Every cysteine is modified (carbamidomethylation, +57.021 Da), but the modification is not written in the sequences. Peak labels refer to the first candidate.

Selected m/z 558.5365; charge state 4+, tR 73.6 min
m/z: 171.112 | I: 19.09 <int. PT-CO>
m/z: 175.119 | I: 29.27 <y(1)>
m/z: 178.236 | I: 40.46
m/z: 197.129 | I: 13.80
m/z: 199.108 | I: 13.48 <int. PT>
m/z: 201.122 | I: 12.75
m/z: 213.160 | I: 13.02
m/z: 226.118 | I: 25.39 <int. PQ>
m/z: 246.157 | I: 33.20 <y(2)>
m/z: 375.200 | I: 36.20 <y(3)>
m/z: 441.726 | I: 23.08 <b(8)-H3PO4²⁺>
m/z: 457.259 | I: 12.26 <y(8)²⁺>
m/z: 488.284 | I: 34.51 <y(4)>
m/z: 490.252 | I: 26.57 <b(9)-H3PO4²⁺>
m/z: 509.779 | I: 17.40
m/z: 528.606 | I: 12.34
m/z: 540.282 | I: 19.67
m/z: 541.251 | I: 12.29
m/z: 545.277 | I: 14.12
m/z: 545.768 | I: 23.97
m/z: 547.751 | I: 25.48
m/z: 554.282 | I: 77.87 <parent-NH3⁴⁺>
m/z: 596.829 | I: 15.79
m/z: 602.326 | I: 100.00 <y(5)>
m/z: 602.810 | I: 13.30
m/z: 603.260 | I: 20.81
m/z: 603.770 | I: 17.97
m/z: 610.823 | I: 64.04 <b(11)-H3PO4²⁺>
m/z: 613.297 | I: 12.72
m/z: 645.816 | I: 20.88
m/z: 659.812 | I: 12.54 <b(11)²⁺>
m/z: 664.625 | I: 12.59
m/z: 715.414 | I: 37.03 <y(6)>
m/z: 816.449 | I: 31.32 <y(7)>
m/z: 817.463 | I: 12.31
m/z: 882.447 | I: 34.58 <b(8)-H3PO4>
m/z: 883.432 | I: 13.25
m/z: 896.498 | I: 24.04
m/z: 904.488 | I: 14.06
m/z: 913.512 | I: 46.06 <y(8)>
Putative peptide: DGEKRNS(ph)LPQIPTLNLEAR
Posterior probability: 0.99
Mods: phosphorylation on S7; Share of listed intensity explained: 63%; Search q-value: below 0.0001; Stretches of unproven order: D1-I11

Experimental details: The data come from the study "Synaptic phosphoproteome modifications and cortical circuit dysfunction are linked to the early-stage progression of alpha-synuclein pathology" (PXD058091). Sample from Mus musculus. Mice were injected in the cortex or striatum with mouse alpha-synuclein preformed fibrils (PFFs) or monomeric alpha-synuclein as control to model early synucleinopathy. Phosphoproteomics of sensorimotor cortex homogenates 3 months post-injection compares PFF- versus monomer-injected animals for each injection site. Experimental condition: strain: C57; material: sensorimotor cortex homogenate; treatment: monomeric alpha-synuclein (control); time: 3 months post-injection; extract: phosphopeptide enrichment (PolyMAC). The enzyme used for digestion was trypsin. Mass spectrometer Orbitrap Fusion Lumos, fragmentation HCD.